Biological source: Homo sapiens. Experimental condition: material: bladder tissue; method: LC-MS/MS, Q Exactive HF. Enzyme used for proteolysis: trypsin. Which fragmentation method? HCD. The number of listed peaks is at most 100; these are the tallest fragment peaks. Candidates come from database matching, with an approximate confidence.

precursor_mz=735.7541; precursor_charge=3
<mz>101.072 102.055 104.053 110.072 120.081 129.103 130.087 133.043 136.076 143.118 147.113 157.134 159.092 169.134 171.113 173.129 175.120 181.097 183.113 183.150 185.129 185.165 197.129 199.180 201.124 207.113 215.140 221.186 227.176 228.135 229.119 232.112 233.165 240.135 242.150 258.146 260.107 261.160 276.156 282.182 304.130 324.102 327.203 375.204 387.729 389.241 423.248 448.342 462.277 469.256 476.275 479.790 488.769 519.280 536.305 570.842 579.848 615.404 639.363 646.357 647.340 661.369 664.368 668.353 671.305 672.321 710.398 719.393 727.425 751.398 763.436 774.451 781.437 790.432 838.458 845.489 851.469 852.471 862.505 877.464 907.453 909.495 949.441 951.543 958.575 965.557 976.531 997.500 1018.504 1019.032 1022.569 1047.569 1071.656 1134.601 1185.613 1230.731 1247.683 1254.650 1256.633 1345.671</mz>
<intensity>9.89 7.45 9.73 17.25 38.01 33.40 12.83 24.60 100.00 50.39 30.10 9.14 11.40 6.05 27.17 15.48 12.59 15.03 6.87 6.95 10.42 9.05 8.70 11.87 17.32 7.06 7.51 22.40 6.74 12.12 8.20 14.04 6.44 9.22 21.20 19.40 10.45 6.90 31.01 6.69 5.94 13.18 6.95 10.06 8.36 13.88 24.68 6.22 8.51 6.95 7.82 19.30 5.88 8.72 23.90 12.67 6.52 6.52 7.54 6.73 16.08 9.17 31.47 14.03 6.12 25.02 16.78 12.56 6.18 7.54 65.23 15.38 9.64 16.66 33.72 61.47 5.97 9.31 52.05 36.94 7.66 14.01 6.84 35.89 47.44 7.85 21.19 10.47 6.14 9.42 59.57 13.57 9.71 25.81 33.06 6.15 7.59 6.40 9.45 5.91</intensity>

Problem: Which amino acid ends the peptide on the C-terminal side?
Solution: Lysine, symbol K.

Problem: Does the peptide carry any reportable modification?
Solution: Modifications to report: none.

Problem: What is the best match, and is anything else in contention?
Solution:
1) RIDLYLALLSAVSASIKDEK - 0.99

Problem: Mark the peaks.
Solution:
y1 +K	147.113
y2 +E	276.156
y4 +KD	519.280
y6 +SI	719.393
y7 +A	790.432
y8 +S	877.464
y9 +V	976.531
y9²⁺	488.769
y10 +A	1047.569
y11 +S	1134.601
y12 +L	1247.683
b5	661.369
b6 +L	774.451
b6²⁺	387.729
b7 +A	845.489
b7²⁺	423.248
b8 +L	958.575
b8²⁺	479.790
b9 +L	1071.656
b10²⁺ +S	579.848
b18²⁺	965.557
y1-H2O	129.103
y1-NH3	130.087
y2-H2O	258.146
b10-H2O²⁺	570.842
E immonium	102.055
Y immonium	136.076
Probably mixed in: GLALFHAQLAYC[Carbamidomethyl]VVQFLEK, charge 3, m/z 736.39; its peaks: b2 171.113, b3 242.150, y3 389.241, y4 536.305, b6 639.363, y5 664.368, b7 710.398, y6 763.436, b8 838.458, y7 862.505, b9 951.543, y10 1256.633, b12 1345.671